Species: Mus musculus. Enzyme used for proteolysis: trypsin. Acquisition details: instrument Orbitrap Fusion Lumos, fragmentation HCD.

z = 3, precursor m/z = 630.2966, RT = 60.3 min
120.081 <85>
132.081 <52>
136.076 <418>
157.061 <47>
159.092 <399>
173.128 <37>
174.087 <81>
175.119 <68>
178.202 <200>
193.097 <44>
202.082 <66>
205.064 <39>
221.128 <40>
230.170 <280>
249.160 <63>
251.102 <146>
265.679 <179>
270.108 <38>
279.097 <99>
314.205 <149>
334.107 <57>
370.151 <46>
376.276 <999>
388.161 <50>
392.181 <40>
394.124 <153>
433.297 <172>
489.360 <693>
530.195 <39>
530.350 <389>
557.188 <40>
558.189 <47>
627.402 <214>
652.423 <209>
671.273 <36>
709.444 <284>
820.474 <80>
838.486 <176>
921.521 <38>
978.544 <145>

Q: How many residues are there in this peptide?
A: Number of residues: 14.

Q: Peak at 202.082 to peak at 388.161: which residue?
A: The gap is 186.079, which matches tryptophan (W), residue mass 186.079.

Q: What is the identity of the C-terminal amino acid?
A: Lysine, i.e. K.

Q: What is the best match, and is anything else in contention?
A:
1) NSWGSEWGM(ox)EGYIK(tmt) [0.95]
2) NSWGSEW(ox)GMEGYIK(tmt) [0.05]
Localization is not certain.

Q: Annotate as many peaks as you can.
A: 376.276 y1; 489.360 y2; 652.423 y3; 709.444 y4; 838.486 y5; 202.082 b2; 388.161 b3; 820.474 y5-H2O; 921.521 y6-CH4SO; 978.544 y7-CH4SO; 370.151 b3-H2O; 174.087 a2; 205.064 int. GM(ox); 334.107 int. GM(ox)E; 136.076 imm Y; 159.092 imm W; 230.170 intact tag

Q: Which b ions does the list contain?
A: b2 and b3.

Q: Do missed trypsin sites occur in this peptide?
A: No missed cleavages.

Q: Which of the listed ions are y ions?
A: y1, y2, y3, y4 and y5.

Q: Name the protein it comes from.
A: Procathepsin L (Ctsl, P06797), residues 300 to 313.